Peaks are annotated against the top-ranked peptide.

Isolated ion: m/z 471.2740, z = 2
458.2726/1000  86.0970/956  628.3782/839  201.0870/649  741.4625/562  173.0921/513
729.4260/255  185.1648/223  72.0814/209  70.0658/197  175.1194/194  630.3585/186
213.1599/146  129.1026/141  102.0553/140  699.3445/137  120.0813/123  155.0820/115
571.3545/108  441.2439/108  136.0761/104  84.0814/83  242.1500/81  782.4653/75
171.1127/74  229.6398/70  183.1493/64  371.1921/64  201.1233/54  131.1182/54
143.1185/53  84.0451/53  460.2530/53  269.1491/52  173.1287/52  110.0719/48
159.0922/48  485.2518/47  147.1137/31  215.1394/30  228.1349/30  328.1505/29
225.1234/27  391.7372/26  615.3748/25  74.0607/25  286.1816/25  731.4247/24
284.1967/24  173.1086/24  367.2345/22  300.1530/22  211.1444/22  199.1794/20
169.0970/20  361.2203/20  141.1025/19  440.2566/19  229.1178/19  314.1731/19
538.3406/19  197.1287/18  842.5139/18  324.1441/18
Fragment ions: y1 +R 175.1194, y3 +SV 361.2203, y4 +P 458.2726, y4^2+ 229.6398, y5 +L 571.3545, y5^2+ 286.1816, y6 +G 628.3782, y7 +L 741.4625, b2 +AE 201.0870, b3 +L 314.1731, b4 +G 371.1921, y4-NH3 441.2439, a2 173.0921, int LG-CO 143.1185, int LG 171.1127, int LP-CO 183.1493, int LP 211.1444, int LGL 284.1967, int ELG 300.1530, P immonium 70.0658, V immonium 72.0814, E-H2O immonium 84.0451, L/I immonium 86.0970, E immonium 102.0553
Best candidate: AELGLPSVR
Reliability: very strong, 99%
Molecular formula: C41H72N12O13
Precursor mass error: -0.8 ppm
Share of listed intensity explained: 70%
Cleavages seen: 6 of 8
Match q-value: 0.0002
Protein: MHD domain-containing protein (SMACR_05058, A0A8S8ZRV0)
Position in protein: 358-366
Organism: Sordaria macrospora
Neutral mass: 940.533 Da
Stretches of unproven order: A1-E2, S7-V8

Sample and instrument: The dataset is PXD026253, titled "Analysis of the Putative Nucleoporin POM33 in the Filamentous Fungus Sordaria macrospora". The specimen is from Sordaria macrospora. Sample details: material: mycelium; medium: biomalt maize medium (BMM), liquid; time: 3 days growth; extract: anti-TagRFP-T pulldown, in-gel tryptic digest. Cleavage enzyme: trypsin. Note that the instrument was Q Exactive HF. These are deconvoluted peaks, so an ion of higher charge, the precursor included, can appear at its 1+ m/z.